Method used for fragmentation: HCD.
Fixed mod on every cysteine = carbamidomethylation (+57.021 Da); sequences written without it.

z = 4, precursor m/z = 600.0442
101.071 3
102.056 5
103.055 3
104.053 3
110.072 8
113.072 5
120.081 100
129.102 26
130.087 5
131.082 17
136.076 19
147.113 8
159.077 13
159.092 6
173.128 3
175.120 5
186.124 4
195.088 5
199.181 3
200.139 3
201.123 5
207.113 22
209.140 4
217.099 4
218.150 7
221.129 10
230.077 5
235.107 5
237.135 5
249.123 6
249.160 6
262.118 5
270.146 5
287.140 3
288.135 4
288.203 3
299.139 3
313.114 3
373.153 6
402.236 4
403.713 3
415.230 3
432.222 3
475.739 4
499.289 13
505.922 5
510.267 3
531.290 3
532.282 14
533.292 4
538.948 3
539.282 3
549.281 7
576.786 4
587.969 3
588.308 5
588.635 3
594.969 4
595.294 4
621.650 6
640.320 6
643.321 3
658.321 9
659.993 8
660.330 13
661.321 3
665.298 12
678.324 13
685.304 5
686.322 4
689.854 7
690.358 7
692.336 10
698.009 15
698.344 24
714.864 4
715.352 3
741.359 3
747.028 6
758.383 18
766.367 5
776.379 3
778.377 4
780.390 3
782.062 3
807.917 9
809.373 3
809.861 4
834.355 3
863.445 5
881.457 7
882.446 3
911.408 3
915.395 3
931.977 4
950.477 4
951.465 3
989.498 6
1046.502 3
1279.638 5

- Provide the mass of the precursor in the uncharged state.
  2396.148 Da = 4 × (m/z − 1.00728).

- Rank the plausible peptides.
  ASFNDTFVHVTDLSGKETICR
Conf.: high, 99%

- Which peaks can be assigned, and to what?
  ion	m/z
Imm-E	102.056
Imm-H	110.072
Imm-F	120.081
a2	131.082
b2	159.077
int(VT-CO)	173.128
y1	175.120
int(GK)	186.124
int(VT)	201.123
int(SF-CO)	207.113
int(VH-CO)	209.140
int(SF-H2O)	217.099
int(TF-CO)	221.129
int(ND)	230.077
int(SF)	235.107
int(VH)	237.135
int(TF)	249.123
int(FN)	262.118
b3-H2O	288.135
y6^2	403.713
y7^2	432.222
y8^2	475.739
y13^3	505.922
y9^2	532.282
y14^3	538.948
y14^3+i	539.282
y4	549.281
y15^3	587.969
y15^3+i	588.308
y16^3	621.650
y11^2	640.320
y17^3	659.993
y17^3+i	660.330
y5	678.324
y12^2	689.854
y12^2+i	690.358
y18^3	698.009
y18^3+i	698.344
b13-H2O^2	715.352
y19^3	747.028
y13^2	758.383
y14^2	807.917
y7	863.445
y15^2	881.457
y16^2	931.977
y8	950.477
y17^2	989.498
y18^2	1046.502
y11	1279.638